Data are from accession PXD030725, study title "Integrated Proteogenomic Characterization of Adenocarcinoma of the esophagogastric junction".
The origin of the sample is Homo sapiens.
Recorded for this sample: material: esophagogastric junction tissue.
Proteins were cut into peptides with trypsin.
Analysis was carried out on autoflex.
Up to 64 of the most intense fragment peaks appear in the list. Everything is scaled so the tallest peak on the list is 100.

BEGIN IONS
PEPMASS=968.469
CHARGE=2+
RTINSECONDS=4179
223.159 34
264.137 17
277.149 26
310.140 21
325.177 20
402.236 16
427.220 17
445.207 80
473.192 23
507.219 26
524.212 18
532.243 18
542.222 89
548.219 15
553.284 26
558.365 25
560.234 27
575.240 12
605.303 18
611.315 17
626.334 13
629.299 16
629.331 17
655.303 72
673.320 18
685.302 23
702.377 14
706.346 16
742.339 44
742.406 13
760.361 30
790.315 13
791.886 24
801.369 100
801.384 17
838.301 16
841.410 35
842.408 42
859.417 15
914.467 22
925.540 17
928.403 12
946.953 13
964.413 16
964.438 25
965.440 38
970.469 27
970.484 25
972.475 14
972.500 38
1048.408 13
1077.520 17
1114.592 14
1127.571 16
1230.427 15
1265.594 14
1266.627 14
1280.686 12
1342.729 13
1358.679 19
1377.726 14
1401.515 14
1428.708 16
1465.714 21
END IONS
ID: [Delta:H(2)C(2)]-EGPYSISVLYGDEEVPR
Confidence in the match: very likely
Modifications: an acetaldehyde adduct on the N-terminus; Share of listed intensity explained: 39%; Protein's organism: Homo sapiens; Residues the ladder does not order: E1-P3, Y4-S5, G11-D12, E13-R17
Fragment matches: 310.14: b3 | 532.24: a5 | 542.22: b5-H2O | 560.23: b5 | 611.32: y5-H2O | 629.33: y5 | 655.30: b6-H2O | 673.32: b6 | 742.34: b7-H2O | 760.36: b7 | 801.37: y7 | 841.41: b8-H2O | 859.42: b8 | 964.44: y8 | 972.50: b9 | 1077.52: y9 | 1358.68: y12-H2O